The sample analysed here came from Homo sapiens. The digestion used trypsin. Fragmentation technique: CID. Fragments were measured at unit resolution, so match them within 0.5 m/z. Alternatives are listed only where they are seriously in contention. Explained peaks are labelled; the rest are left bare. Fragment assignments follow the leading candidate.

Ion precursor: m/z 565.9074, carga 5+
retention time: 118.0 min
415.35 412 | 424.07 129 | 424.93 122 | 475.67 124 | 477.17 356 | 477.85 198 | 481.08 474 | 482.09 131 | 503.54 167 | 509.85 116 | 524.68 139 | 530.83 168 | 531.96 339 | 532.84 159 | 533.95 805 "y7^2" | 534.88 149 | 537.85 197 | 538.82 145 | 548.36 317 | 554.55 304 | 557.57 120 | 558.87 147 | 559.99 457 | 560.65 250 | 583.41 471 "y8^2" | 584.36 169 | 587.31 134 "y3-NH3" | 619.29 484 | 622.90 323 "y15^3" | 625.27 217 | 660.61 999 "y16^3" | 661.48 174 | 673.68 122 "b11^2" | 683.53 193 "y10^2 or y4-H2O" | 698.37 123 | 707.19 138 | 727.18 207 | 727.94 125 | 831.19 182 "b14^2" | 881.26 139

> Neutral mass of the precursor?
The m/z less the proton mass (1.00728), all multiplied by 5, is 2824.501 Da.

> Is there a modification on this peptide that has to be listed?
Yes. Modification(s): a TMT 6/10/11-plex tag on the N-terminus and a TMT 6/10/11-plex tag on K22.

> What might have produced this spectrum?
(tmt)-AAFQSLLDAQADEAVLDHPDLK(tmt) [firm, 98%]

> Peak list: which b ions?
b11 and b14.

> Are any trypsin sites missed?
No site was missed.

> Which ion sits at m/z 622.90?
Assignment for m/z 622.90: y15^3, i.e. the last 15 residues (DAQADEAVLDHPDLK), charge 3+.

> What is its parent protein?
COMM domain-containing protein 3 (COMMD3, Q9UBI1), residues 31 to 52.